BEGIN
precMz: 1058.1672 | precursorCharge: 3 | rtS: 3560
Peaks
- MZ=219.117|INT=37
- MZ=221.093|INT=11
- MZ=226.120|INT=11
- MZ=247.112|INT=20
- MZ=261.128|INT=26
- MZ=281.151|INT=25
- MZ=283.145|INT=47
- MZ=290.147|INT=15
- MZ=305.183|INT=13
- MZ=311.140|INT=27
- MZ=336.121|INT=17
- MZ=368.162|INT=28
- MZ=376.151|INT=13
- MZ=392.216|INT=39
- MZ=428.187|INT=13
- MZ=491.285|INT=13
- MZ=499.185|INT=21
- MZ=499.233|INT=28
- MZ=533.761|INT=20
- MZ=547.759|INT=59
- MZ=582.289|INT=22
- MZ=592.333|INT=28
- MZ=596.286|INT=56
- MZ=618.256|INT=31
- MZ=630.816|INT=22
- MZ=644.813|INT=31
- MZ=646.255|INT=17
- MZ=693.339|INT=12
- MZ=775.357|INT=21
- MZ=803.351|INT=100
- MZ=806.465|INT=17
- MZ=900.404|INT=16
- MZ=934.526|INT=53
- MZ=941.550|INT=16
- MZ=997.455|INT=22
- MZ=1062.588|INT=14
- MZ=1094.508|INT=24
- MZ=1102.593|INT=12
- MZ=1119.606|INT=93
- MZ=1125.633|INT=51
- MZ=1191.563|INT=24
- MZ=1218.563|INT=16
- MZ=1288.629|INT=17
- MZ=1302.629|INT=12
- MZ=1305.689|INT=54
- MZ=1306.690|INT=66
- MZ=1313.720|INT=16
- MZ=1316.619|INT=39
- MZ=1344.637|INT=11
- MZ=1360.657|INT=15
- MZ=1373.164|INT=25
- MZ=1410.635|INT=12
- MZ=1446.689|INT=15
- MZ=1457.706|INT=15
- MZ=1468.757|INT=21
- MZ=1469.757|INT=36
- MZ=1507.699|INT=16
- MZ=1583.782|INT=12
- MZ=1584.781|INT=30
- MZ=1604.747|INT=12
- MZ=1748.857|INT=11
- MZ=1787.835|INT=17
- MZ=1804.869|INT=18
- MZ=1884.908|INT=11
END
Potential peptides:
* YGPQYGHPPPPPPPPEYGPHADSPVLM(+15.99)VY, 0.90
Modifications: oxidation on M27 | Molecular formula: C150H206N34O41S | Theoretical neutral mass: 3171.4800 Da | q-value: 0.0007 | Neutral mass: 3171.480 Da | Peptide ends: one end was not made by the enzyme
Identified fragments: {"221.093": "b2", "281.151": "y2", "428.187": "y3", "499.233": "b9 2+", "547.759": "b10 2+", "596.286": "b11 2+", "644.813": "b12 2+", "693.339": "b13 2+", "775.357": "a7", "803.351": "b7", "900.404": "b8", "997.455": "b9", "1094.508": "b10", "1191.563": "b11", "1218.563": "b23 2+", "1288.629": "b12", "1316.619": "b25 2+", "1373.164": "b26 2+", "1446.689": "b27 2+", "1787.835": "y16", "1884.908": "y17"}

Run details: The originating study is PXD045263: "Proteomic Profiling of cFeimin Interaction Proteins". The sample under study is from Homo sapiens. Conditions of this sample: strain: HSkMC; material: skeletal muscle cells; genotype: overexpression of Flag-tagged cFeimin; treatment: adenoviral infection; bait Flag-cFeimin; time: 48 h differentiation; extract: anti-Flag (DYKDDDK) agarose pull-down; fraction: gel region 50-75 kDa. Enzyme used for proteolysis: trypsin. The instrument in this experiment was Orbitrap Fusion; ions were fragmented by HCD.